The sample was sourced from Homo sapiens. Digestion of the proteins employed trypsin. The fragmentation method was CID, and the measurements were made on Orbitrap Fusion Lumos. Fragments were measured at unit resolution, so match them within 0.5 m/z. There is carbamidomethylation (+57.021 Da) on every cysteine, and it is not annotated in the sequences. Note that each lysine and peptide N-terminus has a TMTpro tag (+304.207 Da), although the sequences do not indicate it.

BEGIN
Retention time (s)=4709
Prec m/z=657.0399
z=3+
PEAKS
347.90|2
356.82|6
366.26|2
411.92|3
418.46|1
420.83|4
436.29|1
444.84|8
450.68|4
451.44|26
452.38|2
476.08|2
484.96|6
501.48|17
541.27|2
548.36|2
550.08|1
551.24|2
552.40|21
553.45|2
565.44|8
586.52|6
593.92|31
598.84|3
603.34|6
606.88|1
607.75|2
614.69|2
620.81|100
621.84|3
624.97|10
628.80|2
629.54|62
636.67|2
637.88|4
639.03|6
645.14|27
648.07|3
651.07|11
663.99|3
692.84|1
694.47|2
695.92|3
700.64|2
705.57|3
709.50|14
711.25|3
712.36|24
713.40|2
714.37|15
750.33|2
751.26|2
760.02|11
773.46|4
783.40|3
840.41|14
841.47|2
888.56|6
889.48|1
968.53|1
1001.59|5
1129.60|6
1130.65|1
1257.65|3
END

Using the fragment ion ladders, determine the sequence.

The neutral mass is 1968.098 Da for the 3+ precursor at m/z 657.0399.

The y ladder begins at 19.018 (water plus a proton) and is read from the C-terminus:
y1 451.44: +432.42 = K(+304.21)
y2 552.40: +100.96 = T
y3 712.36: +159.96 = C(+57.02)
y4 783.40: +71.04 = A
y5 840.41: +57.01 = G
y6 968.53: +128.12 = Q
MH+ - last y ion: 1000.58 = a gap, left open

b series, read from the N-terminus, starting from a proton (1.007):
b(n) 773.46: +772.45 = a gap, left open
b(n) 888.56: +115.10 = D
b(n) 1001.59: +113.03 = L/I
b(n) 1129.60: +128.01 = Q
b(n) 1257.65: +128.05 = a gap that fits Q, or A + G (order open)
The last b ion falls 693.44 short of MH+ minus water, which corresponds to a gap, left open

From these steps alone: (772.45 Da)DLQGACTK. L stands for leucine or isoleucine, which have the same mass.

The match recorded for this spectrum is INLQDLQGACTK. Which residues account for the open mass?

772.45 Da is [TMTpro]-INLQ, whose residues add up to 772.477.
Total: 1968.096 Da calculated, 1968.098 Da from the precursor.

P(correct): 99%
Labelled peaks:
y3(2+) 356.82
y5(2+) 420.83
y1 451.44
y1 M+1 452.38
y6(2+) 484.96
b6(2+) 501.48
y2 552.40
y2 M+1 553.45
b7(2+) 565.44
b8(2+) 593.92
y8(2+) 598.84
b9-H2O(2+) 620.81
b9(2+) 629.54
p-H2O(3+) 651.07
b10(2+) 709.50
y3 712.36
y3 M+1 713.40
b11(2+) 760.02
b4 773.46
y4 783.40
y5 840.41
y5 M+1 841.47
b5 888.56
b5 M+1 889.48
y6 968.53
b6 1001.59
b7 1129.60
b7 M+1 1130.65
b9 1257.65